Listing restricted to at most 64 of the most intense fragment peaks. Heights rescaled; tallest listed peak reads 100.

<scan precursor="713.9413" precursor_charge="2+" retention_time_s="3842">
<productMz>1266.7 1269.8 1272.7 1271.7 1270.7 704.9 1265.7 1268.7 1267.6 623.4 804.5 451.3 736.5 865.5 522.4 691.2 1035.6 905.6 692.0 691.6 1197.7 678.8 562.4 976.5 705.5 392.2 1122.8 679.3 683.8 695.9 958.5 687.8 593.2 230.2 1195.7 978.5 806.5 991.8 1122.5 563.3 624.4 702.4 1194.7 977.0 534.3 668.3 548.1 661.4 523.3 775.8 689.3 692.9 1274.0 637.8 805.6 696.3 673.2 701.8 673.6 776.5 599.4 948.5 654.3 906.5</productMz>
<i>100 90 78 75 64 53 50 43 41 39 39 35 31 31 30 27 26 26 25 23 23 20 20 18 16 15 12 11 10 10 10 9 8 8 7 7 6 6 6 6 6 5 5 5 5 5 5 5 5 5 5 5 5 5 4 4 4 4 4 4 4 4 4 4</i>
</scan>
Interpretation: (tmtpro)-SGLELTAK(tmtpro)
Confidence: confident, 99%
PTMs: a TMTpro tag on the N-terminus and a TMTpro tag on K8 | Calculated monoisotopic mass: 1425.8688 Da | Precursor error: -0.5 ppm | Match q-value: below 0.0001 | Protein match: Putative transcriptional regulatory protein (KY5_0843, A0A291Q292) | Position in protein: 79-86 | Species: Streptomyces formicae | Neutral mass: 1425.868 Da | Residues whose order the peaks leave open: none
Identified fragments: 392.2 is b1, 451.3 is y1, 522.4 is y2, 523.3 is y2+i, 534.3 is a3, 562.4 is b3, 563.3 is b3+i, 623.4 is y3, 624.4 is y3+i, 691.2 is b4, 704.9 is precursor-18^2, 736.5 is y4, 776.5 is a5, 804.5 is b5, 805.6 is b5+i, 865.5 is y5, 905.6 is b6, 906.5 is b6+i, 948.5 is a7, 958.5 is b7-18, 976.5 is b7, 978.5 is y6, 1035.6 is y7

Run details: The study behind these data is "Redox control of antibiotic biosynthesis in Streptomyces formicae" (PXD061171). Organism(s): Streptomyces formicae. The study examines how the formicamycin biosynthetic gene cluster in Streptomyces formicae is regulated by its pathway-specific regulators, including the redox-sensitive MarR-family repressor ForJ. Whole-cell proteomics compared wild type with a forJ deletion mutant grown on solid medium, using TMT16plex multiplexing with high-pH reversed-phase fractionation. Sample conditions: material: whole-cell biomass; medium: SFM agar; time: 5 days growth. Protein cleavage by trypsin. Precursors were fragmented using CID; instrument: Orbitrap Eclipse. Fragments were measured at unit resolution, so match them within 0.5 m/z.